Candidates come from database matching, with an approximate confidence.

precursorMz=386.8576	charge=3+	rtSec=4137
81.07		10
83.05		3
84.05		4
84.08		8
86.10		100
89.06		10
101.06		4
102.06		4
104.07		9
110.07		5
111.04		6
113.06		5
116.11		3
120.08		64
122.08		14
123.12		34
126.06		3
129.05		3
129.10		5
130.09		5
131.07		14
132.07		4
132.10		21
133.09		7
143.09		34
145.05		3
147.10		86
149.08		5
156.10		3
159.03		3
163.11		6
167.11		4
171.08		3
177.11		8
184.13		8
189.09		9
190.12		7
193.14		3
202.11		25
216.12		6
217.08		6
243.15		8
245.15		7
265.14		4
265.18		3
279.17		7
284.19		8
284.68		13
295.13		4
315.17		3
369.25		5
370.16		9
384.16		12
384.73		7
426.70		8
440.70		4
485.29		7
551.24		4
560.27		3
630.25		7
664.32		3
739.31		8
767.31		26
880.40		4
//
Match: SEFHEHIFL
Reliability: high, 98%
Molecular formula: C55H75N13O15
Backbone bonds with an ion: 5 of 8
Source protein: Small ribosomal subunit protein mS31 (MRPS31, Q92665)
Location: 326-334
Taxon: Homo sapiens
Neutral mass: 1157.551 Da
Residues the ladder does not order: S1-E2, F3-E5
Fragment annotation: immonium L/I 86.10; immonium F 120.08; b6 767.31; y1 132.10; b6^2 384.16; a2 189.09; a6 739.31; y2 279.17; b5 630.25; b2 217.08; immonium H 110.07; internal FHEH 551.24; immonium E-18 84.05; immonium E 102.06; b7^2 440.70; b7 880.40

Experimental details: Sample species: Homo sapiens. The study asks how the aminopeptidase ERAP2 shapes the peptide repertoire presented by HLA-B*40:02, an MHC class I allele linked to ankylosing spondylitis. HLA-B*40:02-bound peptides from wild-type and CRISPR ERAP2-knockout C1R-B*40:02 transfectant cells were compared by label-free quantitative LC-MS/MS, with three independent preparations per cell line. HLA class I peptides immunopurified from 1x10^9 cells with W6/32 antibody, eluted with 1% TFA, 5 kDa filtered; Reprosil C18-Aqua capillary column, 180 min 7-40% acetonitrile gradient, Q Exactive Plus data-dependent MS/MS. Recorded for this sample: strain: HMy2.C1R transfected with HLA-B*40:02; material: B lymphoblastoid cells; extract: HLA class I-bound peptides (W6/32 immunoaffinity, acid elution). Enzyme: none (no digestion step). The fragments were produced by HCD.